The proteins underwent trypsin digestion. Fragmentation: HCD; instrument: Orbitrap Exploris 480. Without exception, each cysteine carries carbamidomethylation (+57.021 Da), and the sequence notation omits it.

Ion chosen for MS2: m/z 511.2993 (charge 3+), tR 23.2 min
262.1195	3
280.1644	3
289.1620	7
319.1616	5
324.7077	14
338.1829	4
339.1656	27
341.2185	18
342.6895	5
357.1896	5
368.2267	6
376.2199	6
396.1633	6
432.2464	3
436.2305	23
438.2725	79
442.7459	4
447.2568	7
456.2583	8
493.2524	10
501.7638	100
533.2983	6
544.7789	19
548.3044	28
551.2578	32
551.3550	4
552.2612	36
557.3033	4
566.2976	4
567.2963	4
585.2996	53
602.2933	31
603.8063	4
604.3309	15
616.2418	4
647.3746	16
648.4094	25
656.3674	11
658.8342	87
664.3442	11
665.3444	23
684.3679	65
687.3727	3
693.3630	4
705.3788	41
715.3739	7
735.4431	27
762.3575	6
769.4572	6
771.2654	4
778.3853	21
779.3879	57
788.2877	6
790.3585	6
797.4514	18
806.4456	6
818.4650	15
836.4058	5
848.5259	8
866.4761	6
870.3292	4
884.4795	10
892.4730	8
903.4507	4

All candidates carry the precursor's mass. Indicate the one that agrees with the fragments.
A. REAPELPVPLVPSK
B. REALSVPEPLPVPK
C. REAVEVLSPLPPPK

Option C, REAVEVLSPLPPPK. Matched b and y ion counts: 2 for A, 3 for B and 16 for C.

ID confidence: 99%
Assigned peaks: 324.71 -> y_6++, 341.22 -> y_3+, 342.69 -> b_6++, 357.19 -> b_3+, 368.23 -> y_7++, 438.27 -> y_4+, 442.75 -> b_8++, 456.26 -> b_4+, 551.36 -> y_5+, 557.30 -> a_5+, 567.30 -> b_5-H2O+, 585.30 -> b_5+, 648.41 -> y_6+, 684.37 -> b_6+, 735.44 -> y_7+, 769.46 -> a_7+, 797.45 -> b_7+, 848.53 -> y_8+, 866.48 -> b_8-H2O+, 884.48 -> b_8+
Further peaks fit a co-eluting peptide: DAENWGDVVTATQK/3 at m/z 511.91, with 376.22 -> y_3+, 447.26 -> y_4+, 548.30 -> y_5+, 616.24 -> b_5+, 647.37 -> y_6+, 788.29 -> b_7+